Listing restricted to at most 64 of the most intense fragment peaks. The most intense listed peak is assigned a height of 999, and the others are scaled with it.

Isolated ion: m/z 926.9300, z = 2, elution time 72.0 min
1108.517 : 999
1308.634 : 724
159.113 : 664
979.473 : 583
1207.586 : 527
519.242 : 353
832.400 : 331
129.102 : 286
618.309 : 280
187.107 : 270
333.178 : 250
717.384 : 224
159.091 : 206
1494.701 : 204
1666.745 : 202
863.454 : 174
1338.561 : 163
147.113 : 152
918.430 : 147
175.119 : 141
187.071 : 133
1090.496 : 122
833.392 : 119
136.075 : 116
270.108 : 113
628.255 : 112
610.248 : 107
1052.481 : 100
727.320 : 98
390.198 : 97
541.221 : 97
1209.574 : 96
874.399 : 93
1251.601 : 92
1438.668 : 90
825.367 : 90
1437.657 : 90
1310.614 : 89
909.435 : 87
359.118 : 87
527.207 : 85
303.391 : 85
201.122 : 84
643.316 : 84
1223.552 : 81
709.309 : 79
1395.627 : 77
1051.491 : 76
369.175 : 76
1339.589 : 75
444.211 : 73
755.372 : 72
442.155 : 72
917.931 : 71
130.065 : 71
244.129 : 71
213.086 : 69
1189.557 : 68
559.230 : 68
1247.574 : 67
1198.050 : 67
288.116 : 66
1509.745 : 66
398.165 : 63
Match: SVGDGETVEFDVVEGE(+57.02)K, moderate; or SVGDGETVEFDVVE(+57.02)GEK, very low
Observed mass: 1851.845 Da
Peak identities for the first candidate: y9 1108.517; y11 1308.634; a2 159.113; y8 979.473; y10 1207.586; y4 519.242; y7 832.400; y1-H2O 129.102; y5 618.309; b2 187.107; y2 333.178; y6 717.384; y13 1494.701; y15 1666.745; y1 147.113; parent-H2O 2+ iso1 918.430; internal GE 187.071; y9-H2O 1090.496; b7-H2O 628.255; b8-H2O 727.320; y3 390.198; y16-H2O 2+ 874.399; y15-NH3 2+ 825.367; internal GDGE 359.118; b6-H2O 527.207; internal TV 201.122; parent-H2O 2+ 917.931; b3 244.129; b5-H2O 398.165

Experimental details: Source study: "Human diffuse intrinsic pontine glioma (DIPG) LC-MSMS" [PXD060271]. Sample from Homo sapiens. Digestion protease: trypsin. Tandem mass spectra were obtained on Q Exactive HF by means of HCD fragmentation.